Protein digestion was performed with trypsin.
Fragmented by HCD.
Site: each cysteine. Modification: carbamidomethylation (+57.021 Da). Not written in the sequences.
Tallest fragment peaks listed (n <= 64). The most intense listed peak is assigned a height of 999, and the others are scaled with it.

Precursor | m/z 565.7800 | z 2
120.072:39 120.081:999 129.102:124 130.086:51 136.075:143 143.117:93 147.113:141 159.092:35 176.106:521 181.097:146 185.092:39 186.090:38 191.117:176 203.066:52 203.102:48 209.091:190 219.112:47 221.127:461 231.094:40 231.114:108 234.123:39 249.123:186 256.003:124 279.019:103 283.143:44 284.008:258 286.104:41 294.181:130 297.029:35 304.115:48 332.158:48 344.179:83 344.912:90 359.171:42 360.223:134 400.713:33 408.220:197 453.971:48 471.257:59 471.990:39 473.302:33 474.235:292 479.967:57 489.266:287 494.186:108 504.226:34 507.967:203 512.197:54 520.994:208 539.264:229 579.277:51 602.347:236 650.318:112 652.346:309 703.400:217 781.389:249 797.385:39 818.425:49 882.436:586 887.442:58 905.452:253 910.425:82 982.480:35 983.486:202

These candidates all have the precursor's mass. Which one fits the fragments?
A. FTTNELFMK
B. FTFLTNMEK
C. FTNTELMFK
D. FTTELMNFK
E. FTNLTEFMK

Answer: D (FTTELMNFK). Count the b and y ions that match: 5 for A, 4 for B, 5 for C, 9 for D and 4 for E.

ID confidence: 0.99
Fragment ions:
* 120.081 = immonium F
* 882.436 = y7
* 221.127 = a2
* 652.346 = y5
* 781.389 = y6
* 539.264 = y4
* 983.486 = y8
* 408.220 = y3
* 249.123 = b2
* 147.113 = y1
* 294.181 = y2
* 129.102 = y1-H2O
* 231.114 = b2-H2O
* 344.179 = int(TEL)
* 130.086 = y1-NH3
* 332.158 = b3-H2O
* 203.102 = int(TT)
* 359.171 = int(LMN)
* 185.092 = int(TT-H2O)